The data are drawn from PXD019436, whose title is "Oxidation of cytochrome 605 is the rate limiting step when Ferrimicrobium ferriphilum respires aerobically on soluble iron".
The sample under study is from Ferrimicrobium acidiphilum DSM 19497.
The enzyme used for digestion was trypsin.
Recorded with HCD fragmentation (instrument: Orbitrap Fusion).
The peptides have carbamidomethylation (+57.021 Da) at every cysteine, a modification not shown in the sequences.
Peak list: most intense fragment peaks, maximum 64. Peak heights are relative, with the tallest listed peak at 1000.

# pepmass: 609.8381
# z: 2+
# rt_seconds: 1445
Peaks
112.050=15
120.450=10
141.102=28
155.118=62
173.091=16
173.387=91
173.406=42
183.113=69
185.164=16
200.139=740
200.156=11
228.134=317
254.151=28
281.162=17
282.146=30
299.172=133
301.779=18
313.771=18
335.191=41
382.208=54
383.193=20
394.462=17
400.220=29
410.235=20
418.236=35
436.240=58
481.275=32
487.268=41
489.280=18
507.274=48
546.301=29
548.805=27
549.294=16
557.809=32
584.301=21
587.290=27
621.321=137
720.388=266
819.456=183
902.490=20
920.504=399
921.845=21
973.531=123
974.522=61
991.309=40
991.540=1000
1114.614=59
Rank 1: NIATVVNATSTK
Confidence in the match: 0.99
Calculated monoisotopic mass: 1217.6616 Da; Bond coverage: 8 of 11; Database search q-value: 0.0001; Taxon: Ferrimicrobium acidiphilum; Precursor neutral mass: 1217.662 Da; Residues whose order the peaks leave open: N1-I2, S10-K12
Fragment assignments: 173.09 -> AT internal, 200.14 -> a2, 228.13 -> b2, 281.16 -> b3-18, 282.15 -> b3-17, 299.17 -> b3, 335.19 -> y3, 382.21 -> b4-18, 383.19 -> b4-17, 400.22 -> b4, 410.24 -> y8^2, 436.24 -> y4, 481.28 -> b5-18, 487.27 -> y10-18^2, 507.27 -> y5, 621.32 -> y6, 720.39 -> y7, 819.46 -> y8, 902.49 -> y9-18, 920.50 -> y9, 973.53 -> y10-18, 974.52 -> y10-17, 991.54 -> y10